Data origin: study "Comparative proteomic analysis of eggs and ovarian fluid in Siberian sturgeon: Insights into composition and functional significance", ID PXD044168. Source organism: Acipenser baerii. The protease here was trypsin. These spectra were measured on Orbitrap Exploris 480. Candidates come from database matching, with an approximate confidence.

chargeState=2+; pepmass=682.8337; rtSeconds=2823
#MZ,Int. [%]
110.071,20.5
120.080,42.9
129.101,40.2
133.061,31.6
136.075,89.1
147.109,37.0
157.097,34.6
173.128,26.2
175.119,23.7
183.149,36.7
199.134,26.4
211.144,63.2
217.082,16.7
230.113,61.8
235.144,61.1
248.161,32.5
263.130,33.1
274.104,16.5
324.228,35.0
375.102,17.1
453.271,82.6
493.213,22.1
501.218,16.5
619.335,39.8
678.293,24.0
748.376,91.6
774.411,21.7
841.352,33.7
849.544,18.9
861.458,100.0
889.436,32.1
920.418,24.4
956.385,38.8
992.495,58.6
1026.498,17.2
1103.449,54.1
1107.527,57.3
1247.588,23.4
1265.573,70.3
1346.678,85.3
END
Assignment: VGTDMLEEEITK
Chance of being right: 0.99
Monoisotopic mass: 1363.6541 Da | Share of listed intensity explained: 35% | Bonds covered: 8 of 11 | Precursor neutral mass: 1363.653 Da | Residues the ladder does not order: E8-I10, T11-K12
Peak annotations: 861.46 (y_7), 748.38 (y_6), 1265.57 (y_11), 992.50 (y_8), 1107.53 (y_9), 129.10 (a_2), 619.34 (y_5), 157.10 (b_2), 248.16 (y_2), 1247.59 (y_11-H2O), 501.22 (int LEEE), 274.10 (int GTD)